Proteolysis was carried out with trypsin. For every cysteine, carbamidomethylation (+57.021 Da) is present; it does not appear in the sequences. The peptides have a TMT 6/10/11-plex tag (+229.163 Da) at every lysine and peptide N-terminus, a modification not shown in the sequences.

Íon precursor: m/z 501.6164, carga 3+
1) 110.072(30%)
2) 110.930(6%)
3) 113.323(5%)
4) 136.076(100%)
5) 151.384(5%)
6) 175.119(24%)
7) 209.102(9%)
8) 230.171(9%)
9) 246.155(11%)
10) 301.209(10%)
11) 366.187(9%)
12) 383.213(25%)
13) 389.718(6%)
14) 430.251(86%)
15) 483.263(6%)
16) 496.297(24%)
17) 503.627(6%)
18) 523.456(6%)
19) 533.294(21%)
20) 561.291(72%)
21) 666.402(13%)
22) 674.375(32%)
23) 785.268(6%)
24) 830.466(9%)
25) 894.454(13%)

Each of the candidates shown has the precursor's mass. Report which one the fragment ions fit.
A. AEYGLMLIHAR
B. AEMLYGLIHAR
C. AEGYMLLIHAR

Chosen: B (AEMLYGLIHAR). Matched b and y fragment ions: 7 for A, 10 for B and 7 for C.

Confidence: 99%
Fragment matches: 175.119 [y1], 246.155 [y2], 383.213 [y3], 496.297 [y4], 666.402 [y6], 301.209 [b1], 430.251 [b2], 561.291 [b3], 674.375 [b4], 894.454 [b6], 366.187 [y3-NH3], 533.294 [a3], 209.102 [int HA], 110.072 [Imm-H], 136.076 [Imm-Y], 230.171 [intact tag]